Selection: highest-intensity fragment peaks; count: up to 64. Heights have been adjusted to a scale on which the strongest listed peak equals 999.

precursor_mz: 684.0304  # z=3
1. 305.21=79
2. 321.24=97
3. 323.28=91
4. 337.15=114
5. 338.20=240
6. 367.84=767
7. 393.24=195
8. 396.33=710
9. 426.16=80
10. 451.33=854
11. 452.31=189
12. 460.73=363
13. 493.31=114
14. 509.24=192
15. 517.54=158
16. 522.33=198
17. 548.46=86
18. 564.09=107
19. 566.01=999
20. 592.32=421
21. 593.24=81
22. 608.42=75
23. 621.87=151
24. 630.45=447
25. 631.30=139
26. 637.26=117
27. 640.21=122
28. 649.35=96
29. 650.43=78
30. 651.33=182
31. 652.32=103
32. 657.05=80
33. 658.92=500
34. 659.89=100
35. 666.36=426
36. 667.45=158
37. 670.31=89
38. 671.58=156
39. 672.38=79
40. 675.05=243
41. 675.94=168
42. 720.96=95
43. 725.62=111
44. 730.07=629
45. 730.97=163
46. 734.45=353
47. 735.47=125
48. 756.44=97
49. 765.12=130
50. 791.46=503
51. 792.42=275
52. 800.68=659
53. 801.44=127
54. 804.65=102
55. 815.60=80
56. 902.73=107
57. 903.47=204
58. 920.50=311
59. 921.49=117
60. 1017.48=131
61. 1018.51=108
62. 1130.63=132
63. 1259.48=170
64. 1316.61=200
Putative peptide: (tmtpro)-DM(ox)YGDDLEARIK(tmtpro), confident
Elemental formula: C76[13C]14H146N18[15N]4O29S | Precursor error: -0.2 ppm | Matched intensity: 45% | Bond coverage: 4 of 11 | Organism: Homo sapiens
Peak assignments:
1. 305.21=79 [?]
2. 321.24=97 [?]
3. 323.28=91 [?]
4. 337.15=114 [?]
5. 338.20=240 [?]
6. 367.84=767 [?]
7. 393.24=195 [?]
8. 396.33=710 [y4 2+]
9. 426.16=80 [?]
10. 451.33=854 [y1]
11. 452.31=189 [y1 isotope]
12. 460.73=363 [y5 2+]
13. 493.31=114 [?]
14. 509.24=192 [b6 2+]
15. 517.54=158 [y6 2+]
16. 522.33=198 [?]
17. 548.46=86 [?]
18. 564.09=107 [?]
19. 566.01=999 [b7 2+]
20. 592.32=421 [?]
21. 593.24=81 [?]
22. 608.42=75 [?]
23. 621.87=151 [?]
24. 630.45=447 [b8 2+]
25. 631.30=139 [?]
26. 637.26=117 [?]
27. 640.21=122 [?]
28. 649.35=96 [?]
29. 650.43=78 [?]
30. 651.33=182 [?]
31. 652.32=103 [?]
32. 657.05=80 [?]
33. 658.92=500 [?]
34. 659.89=100 [?]
35. 666.36=426 [?]
36. 667.45=158 [?]
37. 670.31=89 [?]
38. 671.58=156 [?]
39. 672.38=79 [?]
40. 675.05=243 [?]
41. 675.94=168 [?]
42. 720.96=95 [?]
43. 725.62=111 [?]
44. 730.07=629 [?]
45. 730.97=163 [?]
46. 734.45=353 [?]
47. 735.47=125 [?]
48. 756.44=97 [?]
49. 765.12=130 [?]
50. 791.46=503 [y4]
51. 792.42=275 [y4 isotope]
52. 800.68=659 [b11 2+]
53. 801.44=127 [?]
54. 804.65=102 [?]
55. 815.60=80 [?]
56. 902.73=107 [?]
57. 903.47=204 [y5-NH3]
58. 920.50=311 [y5]
59. 921.49=117 [y5 isotope]
60. 1017.48=131 [b6]
61. 1018.51=108 [b6 isotope]
62. 1130.63=132 [y7-H2O]
63. 1259.48=170 [b8]
64. 1316.61=200 [?]

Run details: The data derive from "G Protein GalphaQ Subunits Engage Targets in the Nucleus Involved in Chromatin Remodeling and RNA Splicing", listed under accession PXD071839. The biological material was derived from Homo sapiens. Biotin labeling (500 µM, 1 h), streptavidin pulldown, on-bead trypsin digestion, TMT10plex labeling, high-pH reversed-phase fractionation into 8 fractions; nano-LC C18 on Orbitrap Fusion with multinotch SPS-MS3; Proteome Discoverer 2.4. Conditions of this sample: strain: HEK293A; material: cells; extract: streptavidin pulldown of biotinylated proteins; multiplexed conditions: Galphaq(Q209L)-TurboID, Galphaq(wild type)-TurboID, TurboID-CaaX control. Digestion: trypsin. Acquired on Orbitrap Fusion with CID. Fragment tolerance: 0.5 m/z.